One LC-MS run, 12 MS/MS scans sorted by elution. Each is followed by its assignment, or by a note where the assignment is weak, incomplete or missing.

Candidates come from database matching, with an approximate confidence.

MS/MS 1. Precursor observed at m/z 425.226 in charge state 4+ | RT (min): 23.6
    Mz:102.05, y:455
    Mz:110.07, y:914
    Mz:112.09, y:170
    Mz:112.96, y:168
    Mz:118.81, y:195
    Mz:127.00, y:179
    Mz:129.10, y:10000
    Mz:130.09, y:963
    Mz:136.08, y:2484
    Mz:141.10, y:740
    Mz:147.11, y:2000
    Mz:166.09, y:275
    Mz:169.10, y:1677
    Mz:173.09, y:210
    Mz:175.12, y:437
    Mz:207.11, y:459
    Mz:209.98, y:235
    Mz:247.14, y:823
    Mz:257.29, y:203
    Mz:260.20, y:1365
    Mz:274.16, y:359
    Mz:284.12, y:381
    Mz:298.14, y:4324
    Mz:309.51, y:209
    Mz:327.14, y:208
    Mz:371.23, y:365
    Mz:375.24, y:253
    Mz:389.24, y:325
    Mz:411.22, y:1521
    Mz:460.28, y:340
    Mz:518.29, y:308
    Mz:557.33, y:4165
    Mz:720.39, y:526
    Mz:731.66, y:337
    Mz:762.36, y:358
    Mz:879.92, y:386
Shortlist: unidentified

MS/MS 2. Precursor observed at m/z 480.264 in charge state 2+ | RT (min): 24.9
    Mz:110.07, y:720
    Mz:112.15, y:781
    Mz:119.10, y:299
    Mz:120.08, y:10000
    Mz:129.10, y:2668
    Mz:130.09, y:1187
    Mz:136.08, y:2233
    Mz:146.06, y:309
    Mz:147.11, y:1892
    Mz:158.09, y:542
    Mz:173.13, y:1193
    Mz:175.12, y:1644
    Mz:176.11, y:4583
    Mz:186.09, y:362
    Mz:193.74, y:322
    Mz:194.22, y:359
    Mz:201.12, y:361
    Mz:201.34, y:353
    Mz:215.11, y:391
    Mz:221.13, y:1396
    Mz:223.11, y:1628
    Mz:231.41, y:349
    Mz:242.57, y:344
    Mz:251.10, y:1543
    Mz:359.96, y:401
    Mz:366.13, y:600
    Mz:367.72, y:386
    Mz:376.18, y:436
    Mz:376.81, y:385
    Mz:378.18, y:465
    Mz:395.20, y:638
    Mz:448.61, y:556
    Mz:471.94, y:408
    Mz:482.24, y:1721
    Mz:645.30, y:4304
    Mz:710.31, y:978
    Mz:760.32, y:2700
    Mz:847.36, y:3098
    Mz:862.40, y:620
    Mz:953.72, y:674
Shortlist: no reliable match

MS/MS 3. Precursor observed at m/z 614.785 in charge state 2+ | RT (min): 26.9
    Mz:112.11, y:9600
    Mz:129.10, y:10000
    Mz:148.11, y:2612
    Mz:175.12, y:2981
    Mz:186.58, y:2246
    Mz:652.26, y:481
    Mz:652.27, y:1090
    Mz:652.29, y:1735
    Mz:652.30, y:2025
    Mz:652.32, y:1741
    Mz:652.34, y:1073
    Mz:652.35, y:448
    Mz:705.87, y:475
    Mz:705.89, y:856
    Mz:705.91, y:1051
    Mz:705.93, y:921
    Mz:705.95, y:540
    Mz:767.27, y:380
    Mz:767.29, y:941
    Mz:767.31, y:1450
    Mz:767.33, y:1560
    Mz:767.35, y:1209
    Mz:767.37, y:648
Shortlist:
1. KGEFDAYENR - 90%
Chemical formula: C53H77N15O19
Annotated peaks:
175.12 → y1
652.30 → y5
767.33 → y6

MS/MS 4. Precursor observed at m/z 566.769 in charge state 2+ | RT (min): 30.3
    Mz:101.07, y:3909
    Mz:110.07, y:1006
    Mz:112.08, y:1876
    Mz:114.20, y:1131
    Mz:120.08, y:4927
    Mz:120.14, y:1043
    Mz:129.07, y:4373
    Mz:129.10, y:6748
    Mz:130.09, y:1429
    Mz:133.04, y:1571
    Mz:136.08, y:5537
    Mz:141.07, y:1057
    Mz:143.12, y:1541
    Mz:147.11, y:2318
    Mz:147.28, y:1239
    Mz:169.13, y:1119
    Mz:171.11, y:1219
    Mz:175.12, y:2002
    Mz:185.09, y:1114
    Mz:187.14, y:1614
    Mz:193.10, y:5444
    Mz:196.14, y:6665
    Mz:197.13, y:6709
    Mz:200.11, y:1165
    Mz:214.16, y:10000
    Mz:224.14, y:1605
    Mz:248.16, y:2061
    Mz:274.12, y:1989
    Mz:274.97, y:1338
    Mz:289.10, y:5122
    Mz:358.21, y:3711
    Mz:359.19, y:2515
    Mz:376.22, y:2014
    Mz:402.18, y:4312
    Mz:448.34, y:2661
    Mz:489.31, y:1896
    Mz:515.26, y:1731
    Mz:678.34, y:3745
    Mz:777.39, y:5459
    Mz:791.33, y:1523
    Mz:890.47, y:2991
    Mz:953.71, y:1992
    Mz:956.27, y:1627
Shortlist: unknown

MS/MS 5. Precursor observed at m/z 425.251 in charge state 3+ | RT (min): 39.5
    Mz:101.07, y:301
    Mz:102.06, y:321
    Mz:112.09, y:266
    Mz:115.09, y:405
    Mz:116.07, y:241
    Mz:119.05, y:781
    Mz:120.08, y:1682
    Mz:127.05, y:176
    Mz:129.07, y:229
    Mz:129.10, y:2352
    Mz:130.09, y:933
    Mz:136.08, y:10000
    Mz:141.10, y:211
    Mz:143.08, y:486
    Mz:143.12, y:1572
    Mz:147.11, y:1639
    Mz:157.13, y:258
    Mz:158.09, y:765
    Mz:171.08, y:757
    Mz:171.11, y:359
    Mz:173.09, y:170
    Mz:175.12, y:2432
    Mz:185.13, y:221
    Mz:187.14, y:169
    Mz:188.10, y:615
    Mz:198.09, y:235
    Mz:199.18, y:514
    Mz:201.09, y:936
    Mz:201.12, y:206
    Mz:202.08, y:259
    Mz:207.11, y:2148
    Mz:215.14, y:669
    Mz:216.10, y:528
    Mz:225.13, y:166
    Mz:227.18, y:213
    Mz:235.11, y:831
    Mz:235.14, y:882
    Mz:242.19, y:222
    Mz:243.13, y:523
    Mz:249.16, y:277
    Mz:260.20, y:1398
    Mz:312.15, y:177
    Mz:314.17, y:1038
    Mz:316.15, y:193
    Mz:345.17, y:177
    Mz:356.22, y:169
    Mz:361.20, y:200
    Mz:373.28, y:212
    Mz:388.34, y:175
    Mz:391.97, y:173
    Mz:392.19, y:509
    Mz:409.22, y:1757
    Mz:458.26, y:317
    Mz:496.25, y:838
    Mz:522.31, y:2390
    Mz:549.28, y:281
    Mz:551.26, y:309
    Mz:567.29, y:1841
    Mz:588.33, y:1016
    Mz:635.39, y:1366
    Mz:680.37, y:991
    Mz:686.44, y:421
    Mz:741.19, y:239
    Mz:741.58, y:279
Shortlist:
1. KTDIISNIELK - 45%
Annotated peaks:
147.11 → y1
260.20 → y2
345.17 → b3
173.09 → b3^2
458.26 → b4
129.10 → y1-H2O
130.09 → y1-NH3
242.19 → y2-H2O
102.06 → imm(E)

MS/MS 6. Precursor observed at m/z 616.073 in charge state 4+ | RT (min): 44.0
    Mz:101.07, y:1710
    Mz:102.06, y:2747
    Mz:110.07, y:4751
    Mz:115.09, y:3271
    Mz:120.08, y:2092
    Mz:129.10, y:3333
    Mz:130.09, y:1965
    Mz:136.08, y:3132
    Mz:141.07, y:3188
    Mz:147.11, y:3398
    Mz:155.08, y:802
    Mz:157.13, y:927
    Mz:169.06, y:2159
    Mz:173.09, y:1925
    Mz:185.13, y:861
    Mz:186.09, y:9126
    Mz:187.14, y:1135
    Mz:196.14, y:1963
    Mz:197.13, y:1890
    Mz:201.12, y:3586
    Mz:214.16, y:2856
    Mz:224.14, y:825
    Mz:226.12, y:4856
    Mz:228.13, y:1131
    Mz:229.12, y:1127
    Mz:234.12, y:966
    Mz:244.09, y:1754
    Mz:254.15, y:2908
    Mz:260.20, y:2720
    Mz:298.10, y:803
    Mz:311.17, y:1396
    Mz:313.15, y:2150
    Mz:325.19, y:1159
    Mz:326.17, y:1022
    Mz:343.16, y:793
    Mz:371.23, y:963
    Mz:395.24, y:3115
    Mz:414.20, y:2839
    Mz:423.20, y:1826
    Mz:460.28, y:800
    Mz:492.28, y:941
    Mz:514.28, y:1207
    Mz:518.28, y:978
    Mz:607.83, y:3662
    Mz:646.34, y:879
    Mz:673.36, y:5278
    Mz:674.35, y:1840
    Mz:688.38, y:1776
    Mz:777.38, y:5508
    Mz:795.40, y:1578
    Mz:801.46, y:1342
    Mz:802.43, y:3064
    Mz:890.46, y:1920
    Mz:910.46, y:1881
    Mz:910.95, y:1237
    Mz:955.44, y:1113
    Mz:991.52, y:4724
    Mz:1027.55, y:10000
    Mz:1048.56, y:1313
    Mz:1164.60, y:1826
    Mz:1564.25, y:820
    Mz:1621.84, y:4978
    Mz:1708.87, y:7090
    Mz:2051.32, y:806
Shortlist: no confident match

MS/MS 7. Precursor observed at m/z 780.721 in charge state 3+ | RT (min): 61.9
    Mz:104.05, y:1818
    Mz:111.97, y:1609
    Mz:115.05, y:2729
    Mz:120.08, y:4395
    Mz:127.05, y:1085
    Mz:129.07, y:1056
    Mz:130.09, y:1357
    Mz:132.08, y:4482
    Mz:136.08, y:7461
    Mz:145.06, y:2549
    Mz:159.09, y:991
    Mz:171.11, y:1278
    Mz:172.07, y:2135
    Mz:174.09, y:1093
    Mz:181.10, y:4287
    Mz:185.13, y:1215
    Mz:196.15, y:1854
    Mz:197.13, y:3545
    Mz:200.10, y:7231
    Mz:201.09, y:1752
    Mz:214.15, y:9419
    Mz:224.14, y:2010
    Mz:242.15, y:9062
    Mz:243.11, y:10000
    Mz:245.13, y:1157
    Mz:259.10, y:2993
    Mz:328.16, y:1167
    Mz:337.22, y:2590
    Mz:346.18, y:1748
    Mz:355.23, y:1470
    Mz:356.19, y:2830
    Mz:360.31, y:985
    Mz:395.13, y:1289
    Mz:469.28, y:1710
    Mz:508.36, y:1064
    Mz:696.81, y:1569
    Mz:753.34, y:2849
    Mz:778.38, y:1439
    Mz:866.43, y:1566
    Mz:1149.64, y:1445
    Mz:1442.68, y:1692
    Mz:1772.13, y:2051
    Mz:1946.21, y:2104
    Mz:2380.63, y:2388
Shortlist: no confident match

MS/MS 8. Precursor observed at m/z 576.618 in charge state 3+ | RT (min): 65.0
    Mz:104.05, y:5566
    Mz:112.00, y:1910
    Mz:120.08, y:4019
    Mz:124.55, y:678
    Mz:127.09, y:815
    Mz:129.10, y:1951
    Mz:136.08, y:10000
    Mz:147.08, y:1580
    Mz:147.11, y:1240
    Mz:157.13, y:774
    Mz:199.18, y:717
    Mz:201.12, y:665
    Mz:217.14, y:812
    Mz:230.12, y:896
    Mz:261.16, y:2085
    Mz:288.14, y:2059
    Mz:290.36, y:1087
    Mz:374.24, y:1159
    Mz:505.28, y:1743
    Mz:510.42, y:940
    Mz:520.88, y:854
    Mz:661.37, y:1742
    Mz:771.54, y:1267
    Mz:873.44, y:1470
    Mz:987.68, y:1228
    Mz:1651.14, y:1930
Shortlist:
1. EDLSSGYAMLGVMINK - 90%
Chemical formula: C74H122N18O25S2
Annotated peaks:
147.11 → y1
261.16 → y2
374.24 → y3
505.28 → y4
661.37 → y6
129.10 → y1-H2O
201.12 → int LS
288.14 → int GVM
104.05 → imm(M)
136.08 → imm(Y)

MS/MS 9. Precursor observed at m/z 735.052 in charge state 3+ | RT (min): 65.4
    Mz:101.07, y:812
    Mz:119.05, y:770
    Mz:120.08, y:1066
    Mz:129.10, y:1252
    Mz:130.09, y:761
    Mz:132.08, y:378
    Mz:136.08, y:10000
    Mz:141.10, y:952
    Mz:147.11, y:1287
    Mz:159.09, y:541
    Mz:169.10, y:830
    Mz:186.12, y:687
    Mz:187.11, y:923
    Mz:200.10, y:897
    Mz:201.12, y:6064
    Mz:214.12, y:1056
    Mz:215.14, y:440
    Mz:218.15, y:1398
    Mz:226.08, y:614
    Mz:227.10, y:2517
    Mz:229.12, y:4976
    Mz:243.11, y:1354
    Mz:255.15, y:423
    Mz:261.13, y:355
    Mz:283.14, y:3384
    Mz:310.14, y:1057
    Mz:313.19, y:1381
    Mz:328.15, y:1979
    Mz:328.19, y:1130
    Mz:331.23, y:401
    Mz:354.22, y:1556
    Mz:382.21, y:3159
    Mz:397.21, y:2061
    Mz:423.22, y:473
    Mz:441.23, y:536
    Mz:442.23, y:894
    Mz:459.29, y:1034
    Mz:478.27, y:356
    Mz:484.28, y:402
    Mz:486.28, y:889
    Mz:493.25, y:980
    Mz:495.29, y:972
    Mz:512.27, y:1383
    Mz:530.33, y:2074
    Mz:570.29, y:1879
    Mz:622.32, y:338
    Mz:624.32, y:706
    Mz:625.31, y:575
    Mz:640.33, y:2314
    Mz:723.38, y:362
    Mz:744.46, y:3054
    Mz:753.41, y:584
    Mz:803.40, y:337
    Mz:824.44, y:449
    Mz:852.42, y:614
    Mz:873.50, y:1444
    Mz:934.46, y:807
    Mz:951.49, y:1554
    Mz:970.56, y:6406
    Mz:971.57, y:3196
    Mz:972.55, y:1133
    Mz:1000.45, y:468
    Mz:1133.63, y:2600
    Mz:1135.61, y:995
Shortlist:
1. GGVVWHTQGSGKSLTMVM(+15.99)LAK - 45%
2. GGVVWHTQGSGKSLTM(+15.99)VMLAK - 30%
The doubt is over which residue is modified.
Annotated peaks (best match):
147.11 → y1
218.15 → y2
331.23 → y3
478.27 → y4
214.12 → b3
313.19 → b4
129.10 → y1-H2O
130.09 → y1-NH3
201.12 → y2-NH3
186.12 → a3
101.07 → imm(Q)
159.09 → imm(W)

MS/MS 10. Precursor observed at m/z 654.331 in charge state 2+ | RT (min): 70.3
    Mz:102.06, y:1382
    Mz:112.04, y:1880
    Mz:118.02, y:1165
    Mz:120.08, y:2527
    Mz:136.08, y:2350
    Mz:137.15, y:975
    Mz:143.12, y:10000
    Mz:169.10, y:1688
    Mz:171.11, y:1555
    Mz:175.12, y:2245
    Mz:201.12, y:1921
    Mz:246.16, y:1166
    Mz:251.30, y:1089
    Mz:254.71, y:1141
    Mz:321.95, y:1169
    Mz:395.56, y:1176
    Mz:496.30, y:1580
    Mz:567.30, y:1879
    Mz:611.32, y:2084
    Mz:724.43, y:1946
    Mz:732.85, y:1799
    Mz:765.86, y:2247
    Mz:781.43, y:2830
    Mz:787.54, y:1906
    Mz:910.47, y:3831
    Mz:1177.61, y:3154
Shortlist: no confident match

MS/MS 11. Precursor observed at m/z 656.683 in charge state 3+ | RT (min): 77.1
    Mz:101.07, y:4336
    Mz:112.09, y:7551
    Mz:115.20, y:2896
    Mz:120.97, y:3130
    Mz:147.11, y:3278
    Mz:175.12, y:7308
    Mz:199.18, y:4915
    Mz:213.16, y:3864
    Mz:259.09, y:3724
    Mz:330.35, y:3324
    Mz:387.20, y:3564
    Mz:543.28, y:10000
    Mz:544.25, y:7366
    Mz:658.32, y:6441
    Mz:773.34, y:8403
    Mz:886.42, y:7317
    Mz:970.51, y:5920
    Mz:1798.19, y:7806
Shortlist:
1. TAEEIIAQLLIDDGVPDR - 90%
Chemical formula: C85H142N22O31
Annotated peaks:
175.12 → y1
387.20 → y3
543.28 → y5
658.32 → y6
773.34 → y7
886.42 → y8
544.25 → b5
259.09 → int EE
101.07 → imm(Q)

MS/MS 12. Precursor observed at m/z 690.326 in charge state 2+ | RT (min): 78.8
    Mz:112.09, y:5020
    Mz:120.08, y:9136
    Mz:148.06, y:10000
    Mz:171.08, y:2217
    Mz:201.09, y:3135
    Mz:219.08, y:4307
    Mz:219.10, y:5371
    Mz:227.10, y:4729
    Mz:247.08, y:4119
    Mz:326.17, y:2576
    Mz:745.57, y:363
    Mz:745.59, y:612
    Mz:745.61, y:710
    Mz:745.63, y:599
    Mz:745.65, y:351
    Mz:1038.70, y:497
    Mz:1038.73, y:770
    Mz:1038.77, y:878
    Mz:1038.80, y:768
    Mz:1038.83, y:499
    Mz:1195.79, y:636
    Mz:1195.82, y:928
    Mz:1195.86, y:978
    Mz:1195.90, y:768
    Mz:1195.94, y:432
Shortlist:
1. DMFPEVTEVIAE - 75%
Annotated peaks:
148.06 → y1
219.10 → y2
247.08 → b2
201.09 → y2-H2O
219.08 → a2
227.10 → int PE
326.17 → int PEV
120.08 → imm(F)

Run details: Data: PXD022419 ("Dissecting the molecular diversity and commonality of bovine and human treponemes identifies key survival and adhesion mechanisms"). Recorded for this sample: organism: Treponema pedis; material: cell pellet. The proteins had been digested by trypsin. MS used: Q Exactive.